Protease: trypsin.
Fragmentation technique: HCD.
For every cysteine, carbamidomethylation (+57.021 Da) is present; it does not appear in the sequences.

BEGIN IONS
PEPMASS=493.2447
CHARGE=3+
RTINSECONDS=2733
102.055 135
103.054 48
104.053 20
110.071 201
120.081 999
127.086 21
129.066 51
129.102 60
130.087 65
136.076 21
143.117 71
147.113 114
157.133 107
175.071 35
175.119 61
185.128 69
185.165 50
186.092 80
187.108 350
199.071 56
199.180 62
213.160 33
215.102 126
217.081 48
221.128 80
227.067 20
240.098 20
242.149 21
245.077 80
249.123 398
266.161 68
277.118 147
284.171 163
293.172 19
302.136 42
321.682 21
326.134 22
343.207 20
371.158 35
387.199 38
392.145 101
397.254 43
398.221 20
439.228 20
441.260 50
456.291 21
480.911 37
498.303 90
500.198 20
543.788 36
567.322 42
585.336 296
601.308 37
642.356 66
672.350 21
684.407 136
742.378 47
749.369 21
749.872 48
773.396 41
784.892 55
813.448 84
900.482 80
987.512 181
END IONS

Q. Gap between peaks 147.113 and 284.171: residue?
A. The separation is 137.058, consistent with histidine (H) at residue mass 137.059.

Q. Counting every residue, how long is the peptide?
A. The peptide has 13 residues.

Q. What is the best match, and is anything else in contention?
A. FEDVSSEVSTLHK (very high)

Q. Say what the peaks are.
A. 120.081 F immonium; 249.123 a2; 187.108 internal-VS; 585.336 y5; 110.071 H immonium; 987.512 y9; 284.171 y2; 277.118 b2; 684.407 y6; 102.055 E immonium; 215.102 internal-DV; 147.113 y1; 392.145 b3; 498.303 y4; 813.448 y7; 245.077 internal-ED; 900.482 y8; 266.161 y2-H2O; 130.087 y1-NH3; 129.102 y1-H2O; 199.071 internal-SE-H2O; 217.081 internal-SE; 397.254 y3; 302.136 internal-DVS; 567.322 y5-H2O; 601.308 y11^2; 543.788 y10^2; 175.071 internal-SS; 439.228 internal-STLH; 227.067 internal-ED-H2O; 398.221 y7-H2O^2; 293.172 y5^2

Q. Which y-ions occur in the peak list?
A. y1, y2, y3, y4, y5, y6, y7, y8, y9, y10 and y11.

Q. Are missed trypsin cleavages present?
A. It has none.

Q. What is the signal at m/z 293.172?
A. Assignment for m/z 293.172: y5^2, i.e. the last 5 residues (STLHK), charge 2+.